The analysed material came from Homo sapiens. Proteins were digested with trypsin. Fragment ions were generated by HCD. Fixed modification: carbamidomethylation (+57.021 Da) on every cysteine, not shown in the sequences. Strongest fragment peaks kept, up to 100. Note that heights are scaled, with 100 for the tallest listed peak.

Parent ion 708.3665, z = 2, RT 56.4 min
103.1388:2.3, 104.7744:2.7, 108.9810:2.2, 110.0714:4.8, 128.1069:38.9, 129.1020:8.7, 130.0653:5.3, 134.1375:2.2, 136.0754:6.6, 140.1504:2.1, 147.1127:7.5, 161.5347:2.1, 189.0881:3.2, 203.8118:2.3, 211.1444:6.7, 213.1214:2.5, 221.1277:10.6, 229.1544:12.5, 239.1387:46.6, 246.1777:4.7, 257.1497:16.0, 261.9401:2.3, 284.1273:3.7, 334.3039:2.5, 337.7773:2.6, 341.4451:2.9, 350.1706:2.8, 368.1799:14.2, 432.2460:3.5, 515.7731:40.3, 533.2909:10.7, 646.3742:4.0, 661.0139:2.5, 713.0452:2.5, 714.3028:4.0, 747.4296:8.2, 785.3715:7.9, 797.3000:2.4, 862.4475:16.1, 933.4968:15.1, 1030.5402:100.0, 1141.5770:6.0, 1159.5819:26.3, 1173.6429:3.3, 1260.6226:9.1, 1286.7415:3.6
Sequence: [Acetyl]-LTEPADTITDAVK (secure)
Modified residues: acetylation on the N-terminus
Formula: C61H102N14O24
Intensity explained: 80%
From protein: Kallikrein-1 (KLK1, P06870)
Position in protein: 126-138
Species: Homo sapiens
Peak annotations: [(147.1127, "y1"), (246.1777, "y2"), (432.2460, "y4"), (533.2909, "y5"), (646.3742, "y6"), (747.4296, "y7"), (862.4475, "y8"), (933.4968, "y9"), (1030.5402, "y10"), (515.7731, "y10²⁺"), (1159.5819, "y11"), (1260.6226, "y12"), (257.1497, "b2"), (129.1020, "y1-H2O"), (1141.5770, "y11-H2O"), (239.1387, "b2-H2O"), (368.1799, "b3-H2O"), (128.1069, "a1"), (229.1544, "a2")]